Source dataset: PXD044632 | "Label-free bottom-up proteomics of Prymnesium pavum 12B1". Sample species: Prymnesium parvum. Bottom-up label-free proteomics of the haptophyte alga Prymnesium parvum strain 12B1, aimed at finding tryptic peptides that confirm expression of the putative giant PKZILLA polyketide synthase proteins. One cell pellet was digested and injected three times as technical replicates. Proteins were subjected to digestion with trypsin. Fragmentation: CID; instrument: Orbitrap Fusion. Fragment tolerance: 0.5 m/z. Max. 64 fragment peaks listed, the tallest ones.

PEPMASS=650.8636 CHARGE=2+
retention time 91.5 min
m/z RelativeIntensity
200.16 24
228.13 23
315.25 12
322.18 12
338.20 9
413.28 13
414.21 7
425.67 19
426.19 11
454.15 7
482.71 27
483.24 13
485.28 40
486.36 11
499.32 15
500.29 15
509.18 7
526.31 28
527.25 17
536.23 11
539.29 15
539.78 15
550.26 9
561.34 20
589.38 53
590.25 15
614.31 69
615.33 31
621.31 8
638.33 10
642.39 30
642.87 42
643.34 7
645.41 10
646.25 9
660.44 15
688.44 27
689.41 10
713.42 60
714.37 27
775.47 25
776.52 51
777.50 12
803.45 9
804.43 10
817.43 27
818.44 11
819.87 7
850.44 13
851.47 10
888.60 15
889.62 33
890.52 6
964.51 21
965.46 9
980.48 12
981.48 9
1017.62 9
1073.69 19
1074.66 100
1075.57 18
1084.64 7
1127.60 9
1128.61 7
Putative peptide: NIGQIEFPLAAK [99%]
Monoisotopic mass: 1299.7187 Da; Mass error: -4.6 ppm; Matched intensity: 14%; Cleavages seen: 4 of 11; Measured neutral mass: 1299.713 Da
Marked peaks:
200.16,a2 or y2-H2O
228.13,b2
413.28,b4
499.32,y5
509.18,b5-NH3
526.31,b5
638.33,b6-NH3
775.47,y7
888.60,y8
1073.69,y10